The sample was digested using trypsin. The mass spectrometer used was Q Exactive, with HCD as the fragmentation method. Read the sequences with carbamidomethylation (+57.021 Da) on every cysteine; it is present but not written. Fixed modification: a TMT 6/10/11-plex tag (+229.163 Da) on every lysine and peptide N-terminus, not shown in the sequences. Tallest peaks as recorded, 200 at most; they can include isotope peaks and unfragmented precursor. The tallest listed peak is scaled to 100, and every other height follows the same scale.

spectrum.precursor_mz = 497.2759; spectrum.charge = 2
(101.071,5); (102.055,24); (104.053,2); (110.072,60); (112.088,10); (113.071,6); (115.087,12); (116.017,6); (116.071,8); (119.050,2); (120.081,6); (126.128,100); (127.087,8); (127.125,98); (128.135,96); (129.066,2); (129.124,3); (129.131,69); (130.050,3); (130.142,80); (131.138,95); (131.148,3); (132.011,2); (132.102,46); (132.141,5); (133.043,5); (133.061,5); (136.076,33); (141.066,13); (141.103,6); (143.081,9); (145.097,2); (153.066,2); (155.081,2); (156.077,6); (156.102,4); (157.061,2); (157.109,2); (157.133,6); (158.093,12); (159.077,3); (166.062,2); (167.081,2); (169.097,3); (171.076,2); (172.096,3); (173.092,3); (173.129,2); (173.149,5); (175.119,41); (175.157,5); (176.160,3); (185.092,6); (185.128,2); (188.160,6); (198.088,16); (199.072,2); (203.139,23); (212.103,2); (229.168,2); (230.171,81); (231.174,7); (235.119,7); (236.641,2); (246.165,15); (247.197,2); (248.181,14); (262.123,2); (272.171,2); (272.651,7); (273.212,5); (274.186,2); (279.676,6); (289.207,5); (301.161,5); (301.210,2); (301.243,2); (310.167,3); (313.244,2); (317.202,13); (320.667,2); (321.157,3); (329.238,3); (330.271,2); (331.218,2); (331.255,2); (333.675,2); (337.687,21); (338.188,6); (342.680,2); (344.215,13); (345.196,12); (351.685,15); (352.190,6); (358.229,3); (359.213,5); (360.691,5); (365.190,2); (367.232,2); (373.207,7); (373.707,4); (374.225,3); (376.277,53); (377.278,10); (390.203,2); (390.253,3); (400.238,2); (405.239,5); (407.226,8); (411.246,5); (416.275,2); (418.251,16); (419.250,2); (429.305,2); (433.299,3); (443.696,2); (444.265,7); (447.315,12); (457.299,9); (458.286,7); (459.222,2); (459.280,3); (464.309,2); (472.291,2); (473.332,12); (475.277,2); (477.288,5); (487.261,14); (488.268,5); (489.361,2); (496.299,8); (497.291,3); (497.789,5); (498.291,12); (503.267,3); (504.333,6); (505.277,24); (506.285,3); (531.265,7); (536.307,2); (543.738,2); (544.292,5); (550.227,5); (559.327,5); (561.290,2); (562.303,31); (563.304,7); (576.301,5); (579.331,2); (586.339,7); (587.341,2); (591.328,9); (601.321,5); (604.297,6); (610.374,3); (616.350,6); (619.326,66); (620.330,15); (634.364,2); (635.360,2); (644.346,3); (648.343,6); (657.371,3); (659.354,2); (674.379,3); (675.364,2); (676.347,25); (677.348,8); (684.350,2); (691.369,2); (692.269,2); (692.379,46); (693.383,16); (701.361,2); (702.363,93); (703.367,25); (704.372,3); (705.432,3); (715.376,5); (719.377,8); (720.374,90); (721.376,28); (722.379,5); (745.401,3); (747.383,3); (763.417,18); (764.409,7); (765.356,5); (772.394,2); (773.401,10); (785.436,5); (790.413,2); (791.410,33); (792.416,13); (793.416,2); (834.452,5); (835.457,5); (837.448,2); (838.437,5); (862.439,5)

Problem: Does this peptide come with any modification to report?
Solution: No modification to report.

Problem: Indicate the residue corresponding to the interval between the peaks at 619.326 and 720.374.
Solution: A residue mass of 101.048, that of threonine (T), matches the observed gap of 101.048.

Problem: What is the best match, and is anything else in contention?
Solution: STSGGTAAL, probability 0.99

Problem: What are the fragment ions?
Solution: tag reporter (126.13), tag reporter (127.13), tag reporter (128.14), tag reporter (131.14), b6-H2O (702.36), b6 (720.37), tag ion (230.17), tag reporter (130.14), tag reporter (129.13), b5 (619.33), a6 (692.38), y1 (132.10), b7 (791.41), b4 (562.30), b6 isotope (721.38), b6-H2O isotope (703.37), b3 (505.28), y2 (203.14), a7 (763.42), a6 isotope (693.38), b2 (418.25), b5 isotope (620.33), b1 (317.20), b7 isotope (792.42), b7-H2O (773.40), a5 (591.33), tag ion isotope (231.17), b4 isotope (563.30), a8 (834.45), y7 (576.30), a3 (477.29), b4-H2O (544.29), b8 (862.44), a8 isotope (835.46), a1 (289.21), b6 2nd isotope (722.38), tag reporter (131.15), a2 (390.25), b6-H2O 2nd isotope (704.37), tag reporter (129.12), b2 isotope (419.25), b2-H2O (400.24), b7 2nd isotope (793.42), y2-H2O (185.13)

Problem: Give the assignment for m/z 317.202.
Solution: The signal at m/z 317.202 corresponds to b1, namely the first residue (S), charge 1+.

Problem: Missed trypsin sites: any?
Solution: None present.

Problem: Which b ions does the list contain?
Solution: b1, b2, b3, b4, b5, b6, b7 and b8.

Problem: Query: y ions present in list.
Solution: y1, y2 and y7.